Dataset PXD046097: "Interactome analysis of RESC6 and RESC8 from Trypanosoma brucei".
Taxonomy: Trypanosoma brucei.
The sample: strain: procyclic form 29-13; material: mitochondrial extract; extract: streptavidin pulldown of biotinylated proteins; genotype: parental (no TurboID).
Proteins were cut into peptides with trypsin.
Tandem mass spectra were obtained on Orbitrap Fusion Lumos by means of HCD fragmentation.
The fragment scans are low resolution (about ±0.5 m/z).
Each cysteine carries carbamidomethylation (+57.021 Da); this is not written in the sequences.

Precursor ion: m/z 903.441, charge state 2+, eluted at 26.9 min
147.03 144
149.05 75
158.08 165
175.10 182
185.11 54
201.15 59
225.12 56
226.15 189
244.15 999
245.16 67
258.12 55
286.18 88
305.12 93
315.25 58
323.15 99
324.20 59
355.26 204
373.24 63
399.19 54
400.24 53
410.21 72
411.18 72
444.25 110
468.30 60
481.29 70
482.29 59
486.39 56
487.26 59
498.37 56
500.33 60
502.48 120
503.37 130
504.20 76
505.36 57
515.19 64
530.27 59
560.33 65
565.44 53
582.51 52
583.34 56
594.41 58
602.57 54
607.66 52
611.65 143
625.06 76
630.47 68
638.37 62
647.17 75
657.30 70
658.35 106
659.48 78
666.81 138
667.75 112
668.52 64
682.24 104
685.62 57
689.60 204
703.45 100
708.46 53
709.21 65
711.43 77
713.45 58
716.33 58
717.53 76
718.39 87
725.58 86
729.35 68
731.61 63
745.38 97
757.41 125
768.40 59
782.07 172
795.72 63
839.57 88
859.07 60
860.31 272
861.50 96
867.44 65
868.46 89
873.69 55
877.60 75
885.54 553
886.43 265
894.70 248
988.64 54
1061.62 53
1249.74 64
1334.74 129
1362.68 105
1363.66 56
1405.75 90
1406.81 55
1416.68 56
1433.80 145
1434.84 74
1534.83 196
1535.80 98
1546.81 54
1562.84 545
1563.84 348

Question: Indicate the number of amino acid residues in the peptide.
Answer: 16 residues in total.

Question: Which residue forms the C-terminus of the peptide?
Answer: That is lysine (K).

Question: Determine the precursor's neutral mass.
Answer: 1804.867 Da = 2 × (m/z − 1.00728).

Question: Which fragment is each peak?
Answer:
ion	m/z
y1	147.03
y2	244.15
y3	373.24
y4	444.25
y10	1061.62
y12^2	666.81
b5	630.47
b6	745.38
b7	860.31
b11	1249.74
b12	1362.68
b13	1433.80
b14	1562.84
b14^2	782.07
y2-H2O	226.15
y3-H2O	355.26
b13-NH3	1416.68
a13	1405.75
p-H2O^2	894.70
b7 13C	861.50
b12 13C	1363.66
b13 13C	1434.84
b14 13C	1563.84

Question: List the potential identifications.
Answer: TNEERDDKGGFIAEPK, 0.99